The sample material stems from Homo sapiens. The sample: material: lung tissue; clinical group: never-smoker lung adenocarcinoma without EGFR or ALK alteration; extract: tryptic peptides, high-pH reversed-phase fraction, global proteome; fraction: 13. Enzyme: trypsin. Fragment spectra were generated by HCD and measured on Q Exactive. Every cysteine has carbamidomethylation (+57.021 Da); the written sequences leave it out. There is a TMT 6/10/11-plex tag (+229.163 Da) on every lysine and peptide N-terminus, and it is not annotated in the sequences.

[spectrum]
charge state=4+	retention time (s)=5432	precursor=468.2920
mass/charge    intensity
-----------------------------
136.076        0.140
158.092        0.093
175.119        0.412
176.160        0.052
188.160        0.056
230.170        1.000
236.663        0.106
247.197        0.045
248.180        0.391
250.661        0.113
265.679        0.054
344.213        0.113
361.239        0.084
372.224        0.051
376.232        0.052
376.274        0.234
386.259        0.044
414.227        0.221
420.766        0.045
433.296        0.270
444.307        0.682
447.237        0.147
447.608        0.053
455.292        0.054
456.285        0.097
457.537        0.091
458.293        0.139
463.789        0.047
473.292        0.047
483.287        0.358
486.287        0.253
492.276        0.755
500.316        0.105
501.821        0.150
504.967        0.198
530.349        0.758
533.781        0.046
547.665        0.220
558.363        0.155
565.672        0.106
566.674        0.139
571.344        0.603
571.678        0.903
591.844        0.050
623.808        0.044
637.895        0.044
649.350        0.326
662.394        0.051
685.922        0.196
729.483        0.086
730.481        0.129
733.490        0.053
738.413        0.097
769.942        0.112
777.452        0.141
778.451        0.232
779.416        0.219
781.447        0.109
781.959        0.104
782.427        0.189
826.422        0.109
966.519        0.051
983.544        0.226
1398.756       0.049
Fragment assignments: 376.274: y1 +K, 433.296: y2 +G, 530.349: y3 +P, 265.679: y3++, 444.307: y4++ +K, 501.821: y5++ +D, 558.363: y6++ +L, 685.922: y9++ +PGT, 344.213: b1 +N, 500.316: b2 +R, 250.661: b2++, 983.544: b7, 492.276: b7++, 447.608: b8+++ +K, 483.287: b2-NH3, 738.413: b5-NH3, 966.519: b7-NH3, 662.394: b8-NH3++, 463.789: parent-H2O++++, 230.170: whole tag
Call: NRPGTLDKPGK [0.99]
Mods: only the fixed ones | Elemental formula: C74[13C]12H147N20[15N]3O22 | Precursor mass error: -0.8 ppm | Share of listed intensity explained: 44% | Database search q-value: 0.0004 | Protein match: Sickle tail protein homolog (KIAA1217, Q5T5P2) | Precursor neutral mass: 1869.139 Da